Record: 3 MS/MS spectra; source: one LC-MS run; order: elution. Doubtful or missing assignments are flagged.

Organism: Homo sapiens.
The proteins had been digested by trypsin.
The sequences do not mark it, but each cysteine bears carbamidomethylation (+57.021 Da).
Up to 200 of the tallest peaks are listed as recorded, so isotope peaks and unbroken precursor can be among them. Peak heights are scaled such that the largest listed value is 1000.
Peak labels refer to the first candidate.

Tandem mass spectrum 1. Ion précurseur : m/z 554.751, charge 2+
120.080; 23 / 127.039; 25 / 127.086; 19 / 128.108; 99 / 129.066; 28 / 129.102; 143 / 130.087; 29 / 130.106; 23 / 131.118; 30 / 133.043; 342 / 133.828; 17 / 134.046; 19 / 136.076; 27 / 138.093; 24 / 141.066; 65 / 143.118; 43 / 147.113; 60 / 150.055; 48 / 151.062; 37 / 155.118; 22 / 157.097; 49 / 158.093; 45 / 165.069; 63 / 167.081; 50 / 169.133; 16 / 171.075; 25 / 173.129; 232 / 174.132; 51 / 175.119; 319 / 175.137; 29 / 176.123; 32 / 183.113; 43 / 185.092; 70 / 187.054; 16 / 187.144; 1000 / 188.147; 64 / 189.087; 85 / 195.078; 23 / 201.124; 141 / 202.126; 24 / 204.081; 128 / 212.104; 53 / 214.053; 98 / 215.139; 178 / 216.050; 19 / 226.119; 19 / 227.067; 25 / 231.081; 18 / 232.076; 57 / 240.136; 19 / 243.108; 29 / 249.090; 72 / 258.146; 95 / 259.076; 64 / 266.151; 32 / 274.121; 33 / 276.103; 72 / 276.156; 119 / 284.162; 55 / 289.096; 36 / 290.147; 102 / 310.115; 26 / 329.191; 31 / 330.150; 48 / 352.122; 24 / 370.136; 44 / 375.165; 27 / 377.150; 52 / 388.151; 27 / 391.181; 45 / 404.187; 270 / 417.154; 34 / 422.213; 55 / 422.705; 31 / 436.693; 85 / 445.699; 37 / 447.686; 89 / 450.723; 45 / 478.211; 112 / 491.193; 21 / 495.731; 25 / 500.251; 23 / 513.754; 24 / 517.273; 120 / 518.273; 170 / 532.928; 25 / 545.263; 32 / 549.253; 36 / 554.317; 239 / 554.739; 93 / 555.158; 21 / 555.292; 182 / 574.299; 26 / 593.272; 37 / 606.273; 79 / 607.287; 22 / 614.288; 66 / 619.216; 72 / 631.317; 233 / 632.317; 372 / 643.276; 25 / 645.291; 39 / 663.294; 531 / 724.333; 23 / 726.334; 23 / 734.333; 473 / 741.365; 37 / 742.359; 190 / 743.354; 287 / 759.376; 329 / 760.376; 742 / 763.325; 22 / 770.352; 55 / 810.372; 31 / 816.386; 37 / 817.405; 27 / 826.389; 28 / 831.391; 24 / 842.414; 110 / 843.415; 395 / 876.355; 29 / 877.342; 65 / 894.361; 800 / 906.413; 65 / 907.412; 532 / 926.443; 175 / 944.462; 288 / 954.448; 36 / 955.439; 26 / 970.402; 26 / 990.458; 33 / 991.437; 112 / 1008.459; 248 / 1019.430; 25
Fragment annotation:
mz,ion
147.113,y(1) +K
276.156,y(2) +E
391.181,y(3) +D
478.211,y(4) +S
549.253,y(5) +A
606.273,y(6) +G
663.294,y(7) +G
734.333,y(8) +A
894.361,y(9) +C
447.686,y(9) 2+
215.139,b(2) +TL
375.165,b(3) +C
129.102,y(1)-H2O
130.087,y(1)-NH3
258.146,y(2)-H2O
645.291,y(7)-H2O
876.355,y(9)-H2O
877.342,y(9)-NH3
187.144,a(2)
289.096,int(CAG)
133.043,Imm-C(cam)
130.106,y(1)-H2O isotope
134.046,Imm-C(cam) isotope
188.147,a(2) isotope
Ranking:
1. TLCAGGASDEK [firm, 99%]
Calculated monoisotopic mass: 1107.4866 Da; Share of listed intensity explained: 32%; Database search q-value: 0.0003; Protein: Podocalyxin (PODXL, O00592); Termini: one end was not made by the enzyme

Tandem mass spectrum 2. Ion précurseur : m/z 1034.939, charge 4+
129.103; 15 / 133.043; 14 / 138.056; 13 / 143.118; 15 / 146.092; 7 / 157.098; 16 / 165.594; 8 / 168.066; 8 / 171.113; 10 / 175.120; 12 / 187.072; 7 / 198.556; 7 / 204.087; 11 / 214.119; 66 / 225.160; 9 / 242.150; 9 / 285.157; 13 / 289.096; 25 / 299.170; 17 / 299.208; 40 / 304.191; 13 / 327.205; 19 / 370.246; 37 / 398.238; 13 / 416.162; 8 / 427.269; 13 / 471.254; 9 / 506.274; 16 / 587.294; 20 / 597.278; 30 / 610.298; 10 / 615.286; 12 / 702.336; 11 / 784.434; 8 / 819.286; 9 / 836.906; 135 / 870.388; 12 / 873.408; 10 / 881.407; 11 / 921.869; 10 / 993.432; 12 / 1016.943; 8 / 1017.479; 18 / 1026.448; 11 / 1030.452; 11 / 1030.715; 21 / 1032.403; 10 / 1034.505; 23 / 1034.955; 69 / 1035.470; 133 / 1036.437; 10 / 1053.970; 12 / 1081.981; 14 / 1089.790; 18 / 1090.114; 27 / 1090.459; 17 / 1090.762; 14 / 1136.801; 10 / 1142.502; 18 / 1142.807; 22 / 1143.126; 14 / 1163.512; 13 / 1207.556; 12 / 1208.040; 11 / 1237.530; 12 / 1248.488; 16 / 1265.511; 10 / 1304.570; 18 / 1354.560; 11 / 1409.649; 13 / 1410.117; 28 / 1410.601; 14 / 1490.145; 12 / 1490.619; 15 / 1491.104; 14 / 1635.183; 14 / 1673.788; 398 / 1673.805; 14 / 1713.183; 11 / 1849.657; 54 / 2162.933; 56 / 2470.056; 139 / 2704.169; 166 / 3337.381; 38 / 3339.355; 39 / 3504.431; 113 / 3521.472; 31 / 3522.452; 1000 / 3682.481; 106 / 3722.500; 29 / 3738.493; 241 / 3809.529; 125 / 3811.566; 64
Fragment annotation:
mz,ion
175.120,y(1) +R
702.336,y(13) 2+
836.906,y(16) 2+ +PAT
2162.933,y(21)
1081.981,y(21) 2+
1163.512,y(22) 2+ +Y
2470.056,y(24) +GS
2704.169,y(26) +PH
1410.117,y(27) 2+ +N[Deamidated]
1490.145,y(28) 2+ +C
1089.790,y(30) 3+ +CQ
1713.183,y(32) 2+ +SA
3522.452,y(33) +P
3682.481,y(34) +C
157.098,b(2) +GV
214.119,b(3) +G
327.205,b(4) +L
398.238,b(5) +A
615.286,b(7) +GC
1030.452,b(11)
3504.431,y(33)-H2O
3722.500,y(35)-NH3
597.278,b(7)-H2O
129.103,a(2)
299.208,a(4)
370.246,a(5)
587.294,a(7)
143.118,int(GL-CO)
171.113,int(GL)
242.150,int(GLA)
289.096,int(CQ)
299.170,int(GLAG)
416.162,int(CPSA)
133.043,Imm-C(cam)
Ranking:
1. GVGLAGCPSACQCN[Deamidated]PHGSYGGTCDPATGQCSCRPGVGGLR [fair, 75%]
2. another sequence or form [speculative, 25%]

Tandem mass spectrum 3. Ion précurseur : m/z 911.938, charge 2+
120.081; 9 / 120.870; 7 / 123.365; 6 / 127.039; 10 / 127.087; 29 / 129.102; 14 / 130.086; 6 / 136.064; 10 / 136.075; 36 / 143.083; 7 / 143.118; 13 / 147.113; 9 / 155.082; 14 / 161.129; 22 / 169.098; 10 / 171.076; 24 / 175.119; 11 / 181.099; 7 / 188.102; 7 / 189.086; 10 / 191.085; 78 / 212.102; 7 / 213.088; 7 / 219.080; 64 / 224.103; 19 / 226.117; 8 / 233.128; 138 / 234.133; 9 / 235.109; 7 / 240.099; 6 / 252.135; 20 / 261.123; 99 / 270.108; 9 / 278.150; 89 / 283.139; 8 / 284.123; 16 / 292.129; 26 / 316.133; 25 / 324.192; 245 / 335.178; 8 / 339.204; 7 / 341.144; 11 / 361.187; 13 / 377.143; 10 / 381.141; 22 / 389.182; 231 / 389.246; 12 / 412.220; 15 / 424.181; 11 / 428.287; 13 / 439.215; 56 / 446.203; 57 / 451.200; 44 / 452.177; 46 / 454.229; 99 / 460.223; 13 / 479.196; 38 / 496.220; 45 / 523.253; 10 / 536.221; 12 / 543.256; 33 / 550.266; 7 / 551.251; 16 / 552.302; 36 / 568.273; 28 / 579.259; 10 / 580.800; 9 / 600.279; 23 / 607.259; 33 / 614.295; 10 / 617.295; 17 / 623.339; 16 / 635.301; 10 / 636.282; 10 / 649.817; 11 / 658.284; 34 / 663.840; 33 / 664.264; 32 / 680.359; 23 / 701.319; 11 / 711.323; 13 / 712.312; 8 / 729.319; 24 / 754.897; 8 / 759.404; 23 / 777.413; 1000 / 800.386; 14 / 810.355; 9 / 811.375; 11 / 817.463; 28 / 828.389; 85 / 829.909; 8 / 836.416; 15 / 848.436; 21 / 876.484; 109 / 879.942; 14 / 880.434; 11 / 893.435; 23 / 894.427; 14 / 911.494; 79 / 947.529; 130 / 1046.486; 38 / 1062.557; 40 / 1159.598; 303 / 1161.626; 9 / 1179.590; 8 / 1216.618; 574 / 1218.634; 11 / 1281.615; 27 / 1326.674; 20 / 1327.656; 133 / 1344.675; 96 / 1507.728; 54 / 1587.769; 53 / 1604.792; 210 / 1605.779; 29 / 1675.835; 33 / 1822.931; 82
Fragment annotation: none made
Ranking: no peptide assigned